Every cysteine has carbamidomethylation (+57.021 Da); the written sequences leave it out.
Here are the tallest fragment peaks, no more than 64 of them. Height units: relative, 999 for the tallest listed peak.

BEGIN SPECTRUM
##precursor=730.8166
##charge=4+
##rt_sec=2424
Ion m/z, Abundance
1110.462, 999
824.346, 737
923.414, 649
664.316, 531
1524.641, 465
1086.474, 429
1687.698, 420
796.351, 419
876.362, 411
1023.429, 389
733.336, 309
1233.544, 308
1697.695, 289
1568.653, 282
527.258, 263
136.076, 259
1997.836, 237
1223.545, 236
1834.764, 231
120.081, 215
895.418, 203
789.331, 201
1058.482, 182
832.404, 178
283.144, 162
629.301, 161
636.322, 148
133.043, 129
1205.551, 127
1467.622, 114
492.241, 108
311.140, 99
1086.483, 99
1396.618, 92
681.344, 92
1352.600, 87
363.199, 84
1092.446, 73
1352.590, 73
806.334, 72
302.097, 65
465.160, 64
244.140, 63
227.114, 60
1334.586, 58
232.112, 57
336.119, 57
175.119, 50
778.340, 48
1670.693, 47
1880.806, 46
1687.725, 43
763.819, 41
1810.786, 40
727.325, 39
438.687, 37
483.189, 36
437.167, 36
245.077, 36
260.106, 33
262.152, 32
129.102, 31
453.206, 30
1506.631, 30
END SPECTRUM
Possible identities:
1. SRPAN[Deamidated]HCVYFYGDEISFSCHETSR | very likely, 95%
Modifications: deamidation on N5
Calculated monoisotopic mass: 2919.2341 Da
Precursor error: +1.1 ppm
Cleavages seen: 20 of 23
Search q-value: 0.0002
Protein match: C4b-binding protein alpha chain (C4BPA, P04003)
Protein positions: 381-404
Observed mass: 2919.237 Da
Annotated peaks: 120.081 is F immonium, 133.043 is C(cam) immonium, 136.076 is Y immonium, 175.119 is y1, 227.114 is b2-NH3, 232.112 is int(CV-CO), 244.140 is b2, 245.077 is int(DE), 260.106 is int(CV), 262.152 is y2, 283.144 is int(YF-CO), 302.097 is int(GDE), 311.140 is int(YF), 336.119 is int(YGD), 363.199 is y3, 438.687 is y7 2+, 453.206 is b8-H2O 2+, 465.160 is int(YGDE), 483.189 is int(FYGD), 492.241 is y4, 527.258 is b5, 629.301 is y5, 636.322 is a6, 664.316 is b6, 727.325 is b12 2+, 789.331 is y6, 796.351 is a7, 806.334 is b7-H2O, 824.346 is b7, 876.362 is y7, 895.418 is a8, 923.414 is b8, 1023.429 is y8, 1058.482 is a9, 1086.474 is b9, 1092.446 is y9-H2O, 1110.462 is y9, 1205.551 is a10, 1223.545 is y10, 1233.544 is b10, 1334.586 is y11-H2O, 1352.590 is y11, 1396.618 is b11, 1467.622 is y12, 1506.631 is y13-H2O, 1524.641 is y13, 1568.653 is b13, 1687.698 is y14, 1697.695 is b14, 1810.786 is b15, 1834.764 is y15, 1880.806 is b16-NH3, 1997.836 is y16

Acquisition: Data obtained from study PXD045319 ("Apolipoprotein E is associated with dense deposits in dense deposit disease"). Origin (species): Homo sapiens. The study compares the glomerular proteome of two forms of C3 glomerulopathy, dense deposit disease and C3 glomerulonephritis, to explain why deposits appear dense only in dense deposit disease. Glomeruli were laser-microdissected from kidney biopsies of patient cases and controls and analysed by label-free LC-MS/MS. Sample conditions: material: laser-microdissected glomeruli (FFPE kidney biopsy). Proteolysis was carried out with trypsin.